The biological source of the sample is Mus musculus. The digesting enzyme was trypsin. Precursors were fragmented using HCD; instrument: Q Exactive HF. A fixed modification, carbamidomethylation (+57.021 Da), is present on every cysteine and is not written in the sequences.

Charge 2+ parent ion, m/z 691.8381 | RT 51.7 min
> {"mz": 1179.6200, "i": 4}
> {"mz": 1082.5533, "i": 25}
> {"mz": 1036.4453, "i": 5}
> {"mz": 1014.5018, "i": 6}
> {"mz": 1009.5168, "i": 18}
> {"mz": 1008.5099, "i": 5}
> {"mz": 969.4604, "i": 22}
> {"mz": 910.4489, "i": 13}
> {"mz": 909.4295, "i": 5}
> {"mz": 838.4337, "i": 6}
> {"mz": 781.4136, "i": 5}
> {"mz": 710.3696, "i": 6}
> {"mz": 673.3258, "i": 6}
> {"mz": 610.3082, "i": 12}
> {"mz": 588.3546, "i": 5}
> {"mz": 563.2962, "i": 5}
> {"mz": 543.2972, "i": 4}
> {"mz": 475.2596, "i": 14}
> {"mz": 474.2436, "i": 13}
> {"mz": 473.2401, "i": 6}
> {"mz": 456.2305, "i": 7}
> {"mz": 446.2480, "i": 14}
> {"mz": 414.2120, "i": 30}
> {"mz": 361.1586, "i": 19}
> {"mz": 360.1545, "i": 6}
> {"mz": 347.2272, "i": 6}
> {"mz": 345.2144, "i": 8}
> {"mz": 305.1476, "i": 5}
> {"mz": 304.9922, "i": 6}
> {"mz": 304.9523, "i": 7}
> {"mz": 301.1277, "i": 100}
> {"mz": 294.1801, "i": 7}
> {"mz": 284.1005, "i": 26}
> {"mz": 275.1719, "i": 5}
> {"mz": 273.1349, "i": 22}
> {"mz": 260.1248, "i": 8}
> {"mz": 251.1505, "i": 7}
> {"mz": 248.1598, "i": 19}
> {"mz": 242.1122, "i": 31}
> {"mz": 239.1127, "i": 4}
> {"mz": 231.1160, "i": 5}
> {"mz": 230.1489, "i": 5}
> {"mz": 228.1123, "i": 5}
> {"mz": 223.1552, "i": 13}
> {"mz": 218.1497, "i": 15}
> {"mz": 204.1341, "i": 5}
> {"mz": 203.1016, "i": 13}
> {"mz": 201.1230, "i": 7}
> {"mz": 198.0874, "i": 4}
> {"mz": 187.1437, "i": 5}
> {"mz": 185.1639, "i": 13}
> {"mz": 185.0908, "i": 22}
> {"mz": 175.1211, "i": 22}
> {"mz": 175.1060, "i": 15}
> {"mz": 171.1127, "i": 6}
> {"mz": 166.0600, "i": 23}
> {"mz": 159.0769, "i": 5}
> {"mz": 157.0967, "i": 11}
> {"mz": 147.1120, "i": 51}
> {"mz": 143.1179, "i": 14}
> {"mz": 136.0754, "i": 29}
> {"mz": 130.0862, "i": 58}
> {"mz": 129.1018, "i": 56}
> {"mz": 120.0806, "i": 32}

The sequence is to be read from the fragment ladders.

The precursor at m/z 691.8381 with charge 2+ has a neutral mass of 1381.662 Da.

Stepping through the y ions from the C-terminus, beginning from water plus a proton (19.018):
y1 147.1120: +128.0942 = K
y2 248.1598: +101.0478 = T
y3 347.2272: +99.0674 = V
y5 563.2962: +216.0690 = perhaps D + T, or E + S (order unknown)
y6 710.3696: +147.0734 = F
y7 838.4337: +128.0641 = Q
y8 969.4604: +131.0267 = M
y9 1082.5533: +113.0929 = L/I
Delta (MH+ - last y): 300.12 = perhaps H + Y, or N + W (order unknown)

Reading the b ions from the N-terminus, with a proton (1.007) as the start:
b2 301.1277: +300.1204 = perhaps H + Y, or N + W (order unknown)
b3 414.2120: +113.0843 = L/I
b? 1036.4453: +622.2333 = residues left unassigned
(MH+ - H2O) less the final b ion: 328.21 = residues left unassigned

That gives <300.1204>LMQF<216.0690>VTK; these steps do not settle the rest. Any L could be I.

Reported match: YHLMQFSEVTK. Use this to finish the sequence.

The gap of 300.1204 is YH, calculated 300.122.
The gap of 216.0690 is SE, calculated 216.075.
Total: 1381.670 Da calculated, 1381.662 Da from the precursor.

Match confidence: 0.99
Peak identities: y1 at 147.1120, y2 at 248.1598, y3 at 347.2272, y5 at 563.2962, y6 at 710.3696, y7 at 838.4337, y8 at 969.4604, y9 at 1082.5533, y10++ at 610.3082, b2 at 301.1277, b3 at 414.2120, b8 at 1036.4453, y1-H2O at 129.1018, y1-NH3 at 130.0862, y2-H2O at 230.1489, a2 at 273.1349, int. VT at 201.1230, int. HL-CO at 223.1552, int. HL at 251.1505, imm(F) at 120.0806, imm(Y) at 136.0754